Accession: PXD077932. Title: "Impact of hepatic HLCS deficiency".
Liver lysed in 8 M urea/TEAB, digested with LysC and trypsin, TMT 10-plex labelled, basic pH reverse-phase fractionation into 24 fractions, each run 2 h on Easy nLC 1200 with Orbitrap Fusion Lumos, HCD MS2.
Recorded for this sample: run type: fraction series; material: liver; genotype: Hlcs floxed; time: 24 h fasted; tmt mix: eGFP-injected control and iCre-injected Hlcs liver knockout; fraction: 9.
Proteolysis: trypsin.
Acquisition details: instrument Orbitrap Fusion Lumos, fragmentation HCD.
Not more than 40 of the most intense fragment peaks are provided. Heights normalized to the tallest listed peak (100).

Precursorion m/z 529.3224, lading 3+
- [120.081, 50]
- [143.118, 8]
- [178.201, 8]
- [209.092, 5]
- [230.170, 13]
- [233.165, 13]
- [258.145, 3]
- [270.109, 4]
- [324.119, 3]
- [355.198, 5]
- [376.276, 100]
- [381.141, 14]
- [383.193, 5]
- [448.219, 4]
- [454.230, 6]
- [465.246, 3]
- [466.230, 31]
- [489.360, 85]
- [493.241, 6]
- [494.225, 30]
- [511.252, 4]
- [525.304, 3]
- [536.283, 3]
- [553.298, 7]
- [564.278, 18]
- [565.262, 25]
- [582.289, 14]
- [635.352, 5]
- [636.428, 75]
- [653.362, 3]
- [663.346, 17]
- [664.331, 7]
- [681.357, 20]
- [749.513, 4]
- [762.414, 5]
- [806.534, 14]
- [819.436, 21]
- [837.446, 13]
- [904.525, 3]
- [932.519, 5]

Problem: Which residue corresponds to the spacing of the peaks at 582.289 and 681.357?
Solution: Delta = 99.068; match: valine (V) (residue mass 99.068).

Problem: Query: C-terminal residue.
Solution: K = lysine.

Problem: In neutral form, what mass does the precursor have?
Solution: A neutral mass of 1584.945 Da follows from (m/z − 1.00728) × 3.

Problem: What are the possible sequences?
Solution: QPDGIAVVGIFLK(+229.16) [very high, 99%]

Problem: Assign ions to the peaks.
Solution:
imm F	120.081
b2-NH3	209.092
whole tag	230.170
int(PDG)	270.109
b3-NH3	324.119
y1	376.276
b4-NH3	381.141
int(PDGI)	383.193
int(PDGIA)	454.230
y2	489.360
b5-H2O	493.241
b5-NH3	494.225
b5	511.252
int(PDGIAV)	553.298
b6-H2O	564.278
b6-NH3	565.262
b6	582.289
y3	636.428
a7	653.362
b7-H2O	663.346
b7-NH3	664.331
b7	681.357
y4	749.513
b8-H2O	762.414
y5	806.534
b9-H2O	819.436
b9	837.446
b10-H2O	932.519